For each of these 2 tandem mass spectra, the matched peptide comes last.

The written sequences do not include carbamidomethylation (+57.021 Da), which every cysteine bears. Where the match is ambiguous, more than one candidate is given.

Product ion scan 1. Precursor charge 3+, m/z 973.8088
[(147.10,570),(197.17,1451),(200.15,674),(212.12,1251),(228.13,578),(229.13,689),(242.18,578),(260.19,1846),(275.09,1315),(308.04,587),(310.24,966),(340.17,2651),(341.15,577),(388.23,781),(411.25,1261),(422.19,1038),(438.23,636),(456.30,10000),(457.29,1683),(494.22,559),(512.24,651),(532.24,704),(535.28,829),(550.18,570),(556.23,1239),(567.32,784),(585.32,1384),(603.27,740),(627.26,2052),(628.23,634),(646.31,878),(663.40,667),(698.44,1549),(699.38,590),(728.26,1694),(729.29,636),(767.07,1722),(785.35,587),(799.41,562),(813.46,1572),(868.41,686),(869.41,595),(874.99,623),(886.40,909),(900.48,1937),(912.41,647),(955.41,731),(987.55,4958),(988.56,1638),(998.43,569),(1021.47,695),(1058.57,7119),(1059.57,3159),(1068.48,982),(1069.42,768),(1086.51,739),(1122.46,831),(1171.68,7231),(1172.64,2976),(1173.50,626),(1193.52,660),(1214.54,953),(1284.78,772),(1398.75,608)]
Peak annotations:
| m/z | ion |
|---|---|
| 147.10 | y(1) |
| 242.18 | y(2)-H2O |
| 260.19 | y(2) |
| 438.23 | y(4)-H2O |
| 456.30 | y(4) |
| 457.29 | y(4) isotope |
| 494.22 | y(9)^2 |
| 556.23 | b(5) |
| 567.32 | y(5)-H2O |
| 585.32 | y(5) |
| 627.26 | b(6) |
| 628.23 | b(6) isotope |
| 698.44 | y(6) |
| 699.38 | y(6) isotope |
| 728.26 | b(7) |
| 729.29 | b(7) isotope |
| 785.35 | b(8) |
| 813.46 | y(7) |
| 868.41 | b(9)-H2O |
| 874.99 | b(16)^2 |
| 886.40 | b(9) |
| 900.48 | y(8) |
| 955.41 | b(10)-H2O |
| 987.55 | y(9) |
| 988.56 | y(9) isotope |
| 1058.57 | y(10) |
| 1059.57 | y(10) isotope |
| 1068.48 | b(11)-H2O or y(19)^2 |
| 1086.51 | b(11) |
| 1171.68 | y(11) |
| 1172.64 | y(11) isotope |
| 1214.54 | b(12) |
| 1284.78 | y(12) |
| 1398.75 | y(13) |
Suggested sequence: TDPNQATGTSIQFCNIIASSDLEPVLK
Probability correct: 99%
Mods: only the fixed ones; Monoisotopic mass: 2918.4332 Da; Bond coverage: 19 of 26

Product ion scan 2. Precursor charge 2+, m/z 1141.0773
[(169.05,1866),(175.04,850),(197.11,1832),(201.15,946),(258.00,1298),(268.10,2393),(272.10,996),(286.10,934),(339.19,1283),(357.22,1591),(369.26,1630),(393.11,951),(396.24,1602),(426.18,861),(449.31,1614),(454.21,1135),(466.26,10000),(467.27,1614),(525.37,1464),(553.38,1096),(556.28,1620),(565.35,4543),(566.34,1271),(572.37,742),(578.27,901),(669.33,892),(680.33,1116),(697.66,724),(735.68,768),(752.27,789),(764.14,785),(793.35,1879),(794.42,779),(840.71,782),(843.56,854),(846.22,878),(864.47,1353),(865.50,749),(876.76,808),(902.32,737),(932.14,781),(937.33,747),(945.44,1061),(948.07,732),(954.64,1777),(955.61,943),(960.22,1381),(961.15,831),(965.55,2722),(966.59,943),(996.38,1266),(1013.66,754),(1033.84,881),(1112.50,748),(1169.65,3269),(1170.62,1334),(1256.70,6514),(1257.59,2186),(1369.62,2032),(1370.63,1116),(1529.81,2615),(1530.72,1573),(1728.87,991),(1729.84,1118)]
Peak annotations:
| m/z | ion |
|---|---|
| 175.04 | y(1) |
| 268.10 | b(3)-H2O |
| 272.10 | y(2) |
| 286.10 | b(3) |
| 339.19 | b(4)-H2O |
| 357.22 | b(4) |
| 369.26 | y(3) |
| 426.18 | a(5) |
| 449.31 | y(4)-NH3 |
| 454.21 | b(5) |
| 466.26 | y(4) |
| 467.27 | y(4) isotope |
| 525.37 | a(6) |
| 553.38 | b(6) |
| 565.35 | y(5) |
| 566.34 | y(5) isotope |
| 680.33 | y(6) |
| 752.27 | b(8) |
| 793.35 | y(7) |
| 794.42 | y(7) isotope |
| 864.47 | y(8) |
| 865.50 | y(8) isotope |
| 965.55 | y(9) |
| 966.59 | y(9) isotope |
| 1169.65 | y(11) |
| 1170.62 | y(11) isotope |
| 1256.70 | y(12) |
| 1257.59 | y(12) isotope |
| 1369.62 | y(13) |
| 1370.63 | y(13) isotope |
| 1529.81 | y(14) |
| 1530.72 | y(14) isotope |
| 1728.87 | y(16) |
| 1729.84 | y(16) isotope |
Suggested sequence: VGEAPVAQCISGFTALDVPPPR
Probability correct: 99%
Mods: only the fixed ones; Monoisotopic mass: 2280.1573 Da; Bond coverage: 17 of 21

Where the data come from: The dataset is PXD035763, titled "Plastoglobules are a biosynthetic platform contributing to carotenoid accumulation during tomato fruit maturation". organism=Solanum lycopersicum. Plastoglobules were isolated from chloroplasts of mature green tomato fruit and chromoplasts of ripe red fruit. Their proteomes were compared to test whether chromoplast plastoglobules act as a carotenoid biosynthesis platform. Two independent biological replicates were analysed per plastid type. Plastoglobules isolated by sucrose gradient flotation, acetone precipitated, miST digestion with LysC/trypsin, SCX cleanup, nanoLC-MS/MS on Orbitrap Exploris 480. Experimental condition: strain: Micro-Tom; material: fruit plastoglobules. Protein cleavage by trypsin. These spectra were measured on Orbitrap Exploris 480. Fragment tolerance: 0.5 m/z.